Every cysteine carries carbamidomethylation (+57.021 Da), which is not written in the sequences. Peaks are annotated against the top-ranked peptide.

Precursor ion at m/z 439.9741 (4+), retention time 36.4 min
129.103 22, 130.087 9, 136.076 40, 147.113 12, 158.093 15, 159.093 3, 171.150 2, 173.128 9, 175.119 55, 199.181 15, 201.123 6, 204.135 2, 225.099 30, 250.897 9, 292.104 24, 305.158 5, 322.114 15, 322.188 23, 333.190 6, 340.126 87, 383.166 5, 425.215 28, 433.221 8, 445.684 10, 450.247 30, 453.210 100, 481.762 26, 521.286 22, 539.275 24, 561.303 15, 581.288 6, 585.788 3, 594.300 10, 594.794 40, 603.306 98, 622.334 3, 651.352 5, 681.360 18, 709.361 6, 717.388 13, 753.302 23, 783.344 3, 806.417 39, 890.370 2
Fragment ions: 158.093 = y1-NH3+, 175.119 = y1+, 225.099 = b2+, 305.158 = y2-NH3+, 322.114 = b3-H2O+, 322.188 = y2+, 340.126 = b3+, 425.215 = a4+, 433.221 = y3-NH3+, 450.247 = y3+, 453.210 = b4+, 481.762 = y8++, 521.286 = y4+, 539.275 = y9++, 594.300 = y10-H2O++, 594.794 = y10-NH3++, 603.306 = y10++, 622.334 = y5+, 709.361 = y6+, 806.417 = y7+
Peptide candidates:
1. HSDLVQDRPSTAQFR (confidence 99%)
PTMs: none | Molecular formula: C74H117N25O25 | Matched intensity: 72% | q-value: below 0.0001 | Precursor neutral mass: 1755.867 Da | Residues whose order the peaks leave open: H1-S2

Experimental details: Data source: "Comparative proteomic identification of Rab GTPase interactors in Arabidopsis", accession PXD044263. Material from Arabidopsis thaliana was analysed. Experimental condition: strain: Col-0; material: roots; treatment: naphthyl acetic acid; dose: 5 µM; time: 3 days after treatment (17 days growth); medium: 0.3x Murashige and Skoog, 1% sucrose, liquid; extract: anti-GFP co-immunoprecipitation of crosslinked microsomes. Proteins were subjected to digestion with trypsin. The instrument in this experiment was Q Exactive.